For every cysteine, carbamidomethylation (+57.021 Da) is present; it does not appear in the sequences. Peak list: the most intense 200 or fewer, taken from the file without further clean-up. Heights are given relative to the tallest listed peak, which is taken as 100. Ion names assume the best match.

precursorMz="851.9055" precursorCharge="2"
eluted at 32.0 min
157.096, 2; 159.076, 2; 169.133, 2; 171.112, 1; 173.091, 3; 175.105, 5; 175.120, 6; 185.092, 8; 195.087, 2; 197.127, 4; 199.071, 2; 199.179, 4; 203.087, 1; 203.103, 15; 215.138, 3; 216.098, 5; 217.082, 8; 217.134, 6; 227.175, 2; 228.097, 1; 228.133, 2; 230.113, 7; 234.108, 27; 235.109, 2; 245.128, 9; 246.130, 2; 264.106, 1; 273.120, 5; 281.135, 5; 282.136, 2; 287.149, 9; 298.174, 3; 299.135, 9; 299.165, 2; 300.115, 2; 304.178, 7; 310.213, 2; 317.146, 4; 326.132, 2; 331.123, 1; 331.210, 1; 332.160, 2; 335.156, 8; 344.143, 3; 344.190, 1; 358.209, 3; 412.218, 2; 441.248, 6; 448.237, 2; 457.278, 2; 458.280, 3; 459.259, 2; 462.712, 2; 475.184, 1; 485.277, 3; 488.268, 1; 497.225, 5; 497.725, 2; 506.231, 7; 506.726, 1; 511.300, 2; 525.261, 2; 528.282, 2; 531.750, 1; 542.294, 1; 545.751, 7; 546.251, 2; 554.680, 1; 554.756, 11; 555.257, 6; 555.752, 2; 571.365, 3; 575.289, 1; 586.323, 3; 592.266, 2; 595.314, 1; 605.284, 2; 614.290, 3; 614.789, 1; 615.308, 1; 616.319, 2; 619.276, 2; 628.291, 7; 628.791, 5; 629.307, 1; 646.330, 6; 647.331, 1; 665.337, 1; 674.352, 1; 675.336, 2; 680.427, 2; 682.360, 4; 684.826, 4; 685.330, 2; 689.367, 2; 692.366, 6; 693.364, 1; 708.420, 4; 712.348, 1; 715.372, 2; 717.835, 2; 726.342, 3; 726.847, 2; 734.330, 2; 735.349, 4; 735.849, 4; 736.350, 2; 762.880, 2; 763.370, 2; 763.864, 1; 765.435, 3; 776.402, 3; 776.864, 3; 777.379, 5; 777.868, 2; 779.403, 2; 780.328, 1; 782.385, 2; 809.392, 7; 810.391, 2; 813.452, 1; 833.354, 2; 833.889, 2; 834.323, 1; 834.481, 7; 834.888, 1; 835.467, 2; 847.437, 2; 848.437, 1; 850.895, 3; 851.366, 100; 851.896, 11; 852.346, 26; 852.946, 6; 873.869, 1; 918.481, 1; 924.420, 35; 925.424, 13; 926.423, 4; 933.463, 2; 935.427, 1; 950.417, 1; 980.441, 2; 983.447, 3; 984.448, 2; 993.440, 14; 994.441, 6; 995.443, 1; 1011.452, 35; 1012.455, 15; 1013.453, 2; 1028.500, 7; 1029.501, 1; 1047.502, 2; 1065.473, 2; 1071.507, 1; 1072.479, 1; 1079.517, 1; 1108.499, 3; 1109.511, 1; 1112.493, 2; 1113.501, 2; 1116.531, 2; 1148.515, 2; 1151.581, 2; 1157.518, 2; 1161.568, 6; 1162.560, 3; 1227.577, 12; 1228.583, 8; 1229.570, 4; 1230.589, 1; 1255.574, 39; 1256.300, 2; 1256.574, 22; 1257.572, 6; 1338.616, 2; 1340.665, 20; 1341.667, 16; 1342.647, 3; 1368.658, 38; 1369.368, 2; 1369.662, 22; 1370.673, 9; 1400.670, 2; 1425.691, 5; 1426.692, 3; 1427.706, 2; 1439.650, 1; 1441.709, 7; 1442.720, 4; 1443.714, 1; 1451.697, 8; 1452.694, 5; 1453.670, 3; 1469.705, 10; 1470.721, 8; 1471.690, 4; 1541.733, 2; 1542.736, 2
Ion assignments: 234.108: y2+ | 335.156: y3+ | 448.237: y4+ | 595.314: y5+ | 692.366: y6+ | 304.178: b2+ | 575.289: b5+ | 646.330: b6+ | 809.392: b7+ | 924.420: b8+ | 462.712: b8++ | 1011.452: b9+ | 506.231: b9++ | 1108.499: b10+ | 554.756: b10++ | 1255.574: b11+ | 628.291: b11++ | 1368.658: b12+ | 684.826: b12++ | 1469.705: b13+ | 735.349: b13++ | 216.098: y2-H2O+ | 217.082: y2-NH3+ | 317.146: y3-H2O+ | 674.352: y6-H2O+ | 675.336: y6-NH3+ | 287.149: b2-NH3+ | 629.307: b6-NH3+ | 993.440: b9-H2O+ | 497.225: b9-H2O++ | 545.751: b10-H2O++ | 1451.697: b13-H2O+ | 1227.577: a11+ | 1340.665: a12+ | 1441.709: a13+ | 157.096: PS-CO internal | 159.076: SA internal | 185.092: PS internal | 197.127: LT-H2O internal | 203.103: TT internal | 215.138: LT internal | 217.134: PF-CO internal | 235.109: AY internal | 245.128: PF internal | 332.160: SPF internal | 358.209: PFL internal | 459.259: PFLT internal | 246.130: PF internal isotope | 497.725: b9-H2O++ isotope | 546.251: b10-H2O++ isotope | 555.257: b10++ isotope | 628.791: b11++ isotope | 647.331: b6+ isotope | 685.330: b12++ isotope | 693.364: y6+ isotope | 735.849: b13++ isotope | 736.350: b13++ 2nd isotope | 810.391: b7+ isotope | 925.424: b8+ isotope | 926.423: b8+ 2nd isotope | 994.441: b9-H2O+ isotope | 995.443: b9-H2O+ 2nd isotope | 1012.455: b9+ isotope | 1013.453: b9+ 2nd isotope | 1109.511: b10+ isotope | 1228.583: a11+ isotope | 1256.574: b11+ isotope | 1257.572: b11+ 2nd isotope | 1341.667: a12+ isotope | 1369.662: b12+ isotope | 1370.673: b12+ 2nd isotope | 1442.720: a13+ isotope | 1443.714: a13+ 2nd isotope | 1452.694: b13-H2O+ isotope
Peptide call: FRPSSAYDSPFLTTN, probability 99%
PTMs: none
Chemical formula: C77H111N19O25
Calculated monoisotopic mass: 1701.7999 Da
Neutral mass: 1701.796 Da
Order not shown by the fragments: F1-R2, P3-S5, T14-N15

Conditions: This one is from Nicotiana benthamiana. Sample details: material: leaf; treatment: AZD-8055 (TOR inhibitor); dose: 10 µM. For digestion, trypsin was used. Run on Q Exactive, fragmented with HCD.